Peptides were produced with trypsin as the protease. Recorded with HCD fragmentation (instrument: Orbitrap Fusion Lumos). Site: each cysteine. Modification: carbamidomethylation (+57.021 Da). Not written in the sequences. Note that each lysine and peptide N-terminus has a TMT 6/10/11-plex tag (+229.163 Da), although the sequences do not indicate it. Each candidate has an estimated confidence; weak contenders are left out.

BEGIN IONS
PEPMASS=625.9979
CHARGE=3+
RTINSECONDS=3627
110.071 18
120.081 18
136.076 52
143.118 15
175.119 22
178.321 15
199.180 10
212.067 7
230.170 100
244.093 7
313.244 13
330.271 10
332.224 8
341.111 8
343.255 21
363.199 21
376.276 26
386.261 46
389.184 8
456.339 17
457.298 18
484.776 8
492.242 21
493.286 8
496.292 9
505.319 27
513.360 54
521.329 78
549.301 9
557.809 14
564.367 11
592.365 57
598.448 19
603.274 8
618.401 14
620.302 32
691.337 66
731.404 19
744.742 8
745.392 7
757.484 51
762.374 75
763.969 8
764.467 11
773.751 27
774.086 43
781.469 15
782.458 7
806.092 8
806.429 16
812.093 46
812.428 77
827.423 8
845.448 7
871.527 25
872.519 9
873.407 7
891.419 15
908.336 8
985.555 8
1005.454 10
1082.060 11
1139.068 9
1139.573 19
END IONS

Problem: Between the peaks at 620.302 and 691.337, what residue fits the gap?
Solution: With a residue mass of 71.037, alanine (A) matches the gap of 71.035.

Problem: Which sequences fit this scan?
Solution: LIGLMNNEAAQESTR
Estimated confidence: very strong

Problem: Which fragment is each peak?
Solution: y1 (175.119), whole tag (230.170), b1 (343.255), y3 (363.199), b2 (456.339), y4 (492.242), b3 (513.360), y5-NH3 (603.274), y5 (620.302), y6 (691.337), b5 (757.484), y7 (762.374), b6 (871.527), y8-H2O (873.407), y8 (891.419), y9 (1005.454)